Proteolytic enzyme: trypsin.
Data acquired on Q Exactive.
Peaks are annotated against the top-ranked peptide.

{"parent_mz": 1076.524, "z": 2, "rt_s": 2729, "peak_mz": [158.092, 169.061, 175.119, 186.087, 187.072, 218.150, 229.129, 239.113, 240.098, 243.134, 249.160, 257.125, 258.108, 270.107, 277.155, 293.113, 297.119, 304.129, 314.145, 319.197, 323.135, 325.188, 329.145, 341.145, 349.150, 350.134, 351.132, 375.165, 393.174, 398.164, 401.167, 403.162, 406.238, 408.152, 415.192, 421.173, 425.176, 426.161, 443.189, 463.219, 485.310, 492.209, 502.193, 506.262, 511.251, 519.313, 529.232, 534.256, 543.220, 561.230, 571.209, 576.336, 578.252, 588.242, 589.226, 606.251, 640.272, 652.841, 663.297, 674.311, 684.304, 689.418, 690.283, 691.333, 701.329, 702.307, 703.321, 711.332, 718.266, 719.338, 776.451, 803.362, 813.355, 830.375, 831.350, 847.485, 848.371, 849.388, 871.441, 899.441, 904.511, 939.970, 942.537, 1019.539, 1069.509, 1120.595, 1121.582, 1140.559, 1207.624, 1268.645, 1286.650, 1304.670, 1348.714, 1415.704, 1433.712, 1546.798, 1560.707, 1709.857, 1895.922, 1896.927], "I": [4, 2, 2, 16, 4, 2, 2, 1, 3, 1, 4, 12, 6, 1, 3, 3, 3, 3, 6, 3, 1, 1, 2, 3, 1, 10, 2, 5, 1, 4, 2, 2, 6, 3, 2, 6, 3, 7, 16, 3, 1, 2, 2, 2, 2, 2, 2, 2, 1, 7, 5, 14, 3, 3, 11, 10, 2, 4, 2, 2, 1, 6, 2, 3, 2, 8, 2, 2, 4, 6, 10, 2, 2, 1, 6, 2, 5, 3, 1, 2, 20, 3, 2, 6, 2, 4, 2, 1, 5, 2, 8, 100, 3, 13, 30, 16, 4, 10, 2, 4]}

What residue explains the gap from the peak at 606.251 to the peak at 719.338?
The gap amounts to 113.087; the matching residue is leucine or isoleucine (L/I) at residue mass 113.084.

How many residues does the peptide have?
Residues: 22.

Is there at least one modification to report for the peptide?
No modification to report.

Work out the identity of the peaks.
- y2, 218.150
- y3, 319.197
- y5, 519.313
- y6, 576.336
- y7, 689.418
- y8, 776.451
- y9, 847.485
- y10, 904.511
- y11, 1019.539
- y12, 1120.595
- y13, 1207.624
- y14, 1304.670
- y14(2+), 652.841
- y15, 1433.712
- y16, 1546.798
- y17, 1709.857
- y19, 1895.922
- b2, 186.087
- b3, 257.125
- b4, 314.145
- b5, 443.189
- b6, 606.251
- b7, 719.338
- b8, 848.371
- y14-18, 1286.650
- y15-18, 1415.704
- b2-17, 169.061
- b3-18, 239.113
- b3-17, 240.098
- b4-17, 297.119
- b5-18, 425.176
- b5-17, 426.161
- b6-18, 588.242
- b6-17, 589.226
- b7-18, 701.329
- b7-17, 702.307
- b8-18, 830.375
- b8-17, 831.350
- a2, 158.092
- a3, 229.129
- a5, 415.192
- internal GE, 187.072
- internal IE, 243.134
- internal YI-28, 249.160
- internal AGE, 258.108
- internal YI, 277.155
- internal EY, 293.113
- internal AAGE, 329.145
- internal GEY, 350.134
- internal PSTD, 401.167
- internal AGEY, 421.173
- internal GEYI, 463.219
- y19 iso1, 1896.927

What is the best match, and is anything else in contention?
* NAAGEYIEPSTDGASLGLSTAK (confidence 0.99)

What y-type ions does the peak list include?
y2, y3, y5, y6, y7, y8, y9, y10, y11, y12, y13, y14, y15, y16, y17 and y19.

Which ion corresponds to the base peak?
Assignment for m/z 1304.670: y14, i.e. the last 14 residues (PSTDGASLGLSTAK), charge 1+.

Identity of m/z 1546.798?
m/z 1546.798 = y16; the last 16 residues (IEPSTDGASLGLSTAK), charge 1+.

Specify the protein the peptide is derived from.
Phosphate-binding protein (pstS, Q0RBM6), residues 251 to 272.